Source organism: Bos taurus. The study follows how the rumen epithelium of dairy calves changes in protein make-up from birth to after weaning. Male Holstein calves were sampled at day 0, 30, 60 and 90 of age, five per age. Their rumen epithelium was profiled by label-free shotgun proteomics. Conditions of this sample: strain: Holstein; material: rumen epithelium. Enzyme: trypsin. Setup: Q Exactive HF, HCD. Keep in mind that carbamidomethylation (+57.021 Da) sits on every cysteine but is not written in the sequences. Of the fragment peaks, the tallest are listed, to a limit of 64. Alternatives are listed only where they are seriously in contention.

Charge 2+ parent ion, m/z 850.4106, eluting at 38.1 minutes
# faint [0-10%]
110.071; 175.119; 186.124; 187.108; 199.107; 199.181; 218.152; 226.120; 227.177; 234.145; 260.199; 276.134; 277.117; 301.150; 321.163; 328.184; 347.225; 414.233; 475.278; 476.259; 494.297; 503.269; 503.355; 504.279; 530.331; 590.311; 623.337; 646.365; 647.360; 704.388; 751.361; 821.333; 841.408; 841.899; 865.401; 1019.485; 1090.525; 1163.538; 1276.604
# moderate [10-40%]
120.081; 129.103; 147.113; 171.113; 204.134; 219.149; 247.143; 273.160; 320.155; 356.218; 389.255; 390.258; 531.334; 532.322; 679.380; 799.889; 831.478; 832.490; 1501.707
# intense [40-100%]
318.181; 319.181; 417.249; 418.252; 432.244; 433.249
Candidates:
  TPPQWAEDQNCLLK [fairly high, 90%]
Calculated mass: 1698.8036 Da
Precursor mass error: +1.8 ppm
Bonds covered: 8 of 13
Source protein: E3 SUMO-protein ligase RanBP2 (RANBP2, A0A3Q1LLS4)
Organism: Bos taurus
Precursor neutral mass: 1698.807 Da
Residues whose order the peaks leave open: P3-Q4, E7-Q9, N10-L12
Peak annotations: 129.103 y1-H2O; 147.113 y1; 171.113 a2; 199.107 b2; 260.199 y2; 647.360 y5; 751.361 y12^2+; 799.889 y13^2+; 841.408 precursor-H2O^2+; 841.899 precursor-NH3^2+; 1019.485 y8; 1090.525 y9; 1276.604 y10; 1501.707 y12